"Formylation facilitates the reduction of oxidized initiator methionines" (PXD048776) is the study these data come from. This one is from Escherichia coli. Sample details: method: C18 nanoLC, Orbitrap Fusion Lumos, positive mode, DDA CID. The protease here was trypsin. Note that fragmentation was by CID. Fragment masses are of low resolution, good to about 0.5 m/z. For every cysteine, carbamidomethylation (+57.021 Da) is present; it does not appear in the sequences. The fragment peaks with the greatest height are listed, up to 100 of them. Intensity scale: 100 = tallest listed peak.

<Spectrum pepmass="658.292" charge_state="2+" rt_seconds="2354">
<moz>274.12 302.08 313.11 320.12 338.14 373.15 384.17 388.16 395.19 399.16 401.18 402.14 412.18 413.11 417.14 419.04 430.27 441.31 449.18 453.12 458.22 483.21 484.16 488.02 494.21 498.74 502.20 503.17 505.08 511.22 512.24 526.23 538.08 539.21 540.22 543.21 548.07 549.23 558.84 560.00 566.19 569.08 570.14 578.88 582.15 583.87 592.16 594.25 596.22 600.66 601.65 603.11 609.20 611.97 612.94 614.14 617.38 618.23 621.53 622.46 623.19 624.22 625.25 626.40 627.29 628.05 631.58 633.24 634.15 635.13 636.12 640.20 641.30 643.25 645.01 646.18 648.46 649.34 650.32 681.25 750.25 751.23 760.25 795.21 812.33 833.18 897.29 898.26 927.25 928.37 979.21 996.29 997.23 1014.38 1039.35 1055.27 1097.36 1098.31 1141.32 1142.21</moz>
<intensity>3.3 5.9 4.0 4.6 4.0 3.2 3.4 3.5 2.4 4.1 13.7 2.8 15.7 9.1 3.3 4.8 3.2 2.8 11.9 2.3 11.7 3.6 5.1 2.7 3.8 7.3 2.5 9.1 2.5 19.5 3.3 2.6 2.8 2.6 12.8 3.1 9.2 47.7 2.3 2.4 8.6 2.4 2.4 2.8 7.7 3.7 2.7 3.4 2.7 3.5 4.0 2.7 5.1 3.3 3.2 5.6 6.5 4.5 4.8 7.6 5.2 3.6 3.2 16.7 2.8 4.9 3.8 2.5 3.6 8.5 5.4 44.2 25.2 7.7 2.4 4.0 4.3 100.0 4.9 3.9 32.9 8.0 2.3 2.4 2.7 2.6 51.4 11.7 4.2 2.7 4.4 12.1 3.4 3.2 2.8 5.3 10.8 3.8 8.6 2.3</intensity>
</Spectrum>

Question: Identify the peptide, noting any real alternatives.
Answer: {"AFTVM(+15.99)SCDNVR": 0.99}

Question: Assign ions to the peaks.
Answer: 274.12 -> y2, 388.16 -> y3, 503.17 -> y4, 750.25 -> y6, 897.29 -> y7, 449.18 -> y7 2+, 996.29 -> y8, 1097.36 -> y9, 549.23 -> y9 2+, 320.12 -> b3, 566.19 -> b5, 1141.32 -> b10, 646.18 -> y5-NH3, 540.22 -> y9-H2O 2+, 302.08 -> b3-H2O, 401.18 -> b4-H2O, 635.13 -> b6-H2O, 795.21 -> b7-H2O, 649.34 -> parent-H2O 2+, 402.14 -> b4-H2O isotope, 751.23 -> y6 isotope, 898.26 -> y7 isotope, 997.23 -> y8 isotope, 1098.31 -> y9 isotope, 1142.21 -> b10 isotope

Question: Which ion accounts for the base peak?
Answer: Ion parent-H2O 2+ is the peak at m/z 649.34: the whole peptide after loss of water.